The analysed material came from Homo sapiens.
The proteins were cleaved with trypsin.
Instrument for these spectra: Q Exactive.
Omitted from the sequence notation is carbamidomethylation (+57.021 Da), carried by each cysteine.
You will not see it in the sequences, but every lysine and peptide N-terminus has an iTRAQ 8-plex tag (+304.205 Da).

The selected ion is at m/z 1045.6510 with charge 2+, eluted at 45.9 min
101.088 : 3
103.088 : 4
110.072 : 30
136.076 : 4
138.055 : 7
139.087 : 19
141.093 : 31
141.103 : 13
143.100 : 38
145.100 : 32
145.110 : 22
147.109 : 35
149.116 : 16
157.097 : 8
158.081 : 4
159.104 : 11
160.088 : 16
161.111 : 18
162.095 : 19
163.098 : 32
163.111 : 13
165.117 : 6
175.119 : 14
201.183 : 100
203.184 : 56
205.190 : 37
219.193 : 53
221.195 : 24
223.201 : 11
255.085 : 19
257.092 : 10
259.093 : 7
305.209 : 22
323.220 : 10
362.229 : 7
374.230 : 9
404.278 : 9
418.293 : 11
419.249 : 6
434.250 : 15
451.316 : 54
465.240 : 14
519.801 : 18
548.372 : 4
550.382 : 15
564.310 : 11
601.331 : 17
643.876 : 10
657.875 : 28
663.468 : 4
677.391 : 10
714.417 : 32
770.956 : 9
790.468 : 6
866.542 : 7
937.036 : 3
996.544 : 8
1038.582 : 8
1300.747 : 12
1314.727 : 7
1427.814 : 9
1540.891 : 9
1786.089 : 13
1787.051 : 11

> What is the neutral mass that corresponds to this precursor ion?
With 1.00728 as the proton mass, (m/z − 1.00728) × 2 = 2089.287 Da.

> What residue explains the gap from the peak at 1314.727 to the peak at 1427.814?
The spacing comes out at 113.087. That corresponds to leucine or isoleucine (L/I), residue mass 113.084.

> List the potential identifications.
{"EKGDYILIVK": 0.99}

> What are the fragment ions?
136.076,imm Y
305.209,whole tag
434.250,b1
451.316,y1
550.382,y2
601.331,b5(2+)
657.875,b6(2+)
663.468,y3
714.417,b7(2+)
770.956,b8(2+)
866.542,b2
1038.582,b4
1314.727,b6
1427.814,b7
1540.891,b8

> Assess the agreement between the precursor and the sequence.
Calc. m/z 1045.6530, error -1.9 ppm.

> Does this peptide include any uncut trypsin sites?
1 missed, following K2.

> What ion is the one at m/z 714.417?
The peak at m/z 714.417 is the ion b7(2+), which here means the first 7 residues (EKGDYIL), charge 2+.

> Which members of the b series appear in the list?
b1, b2, b4, b5, b6, b7 and b8.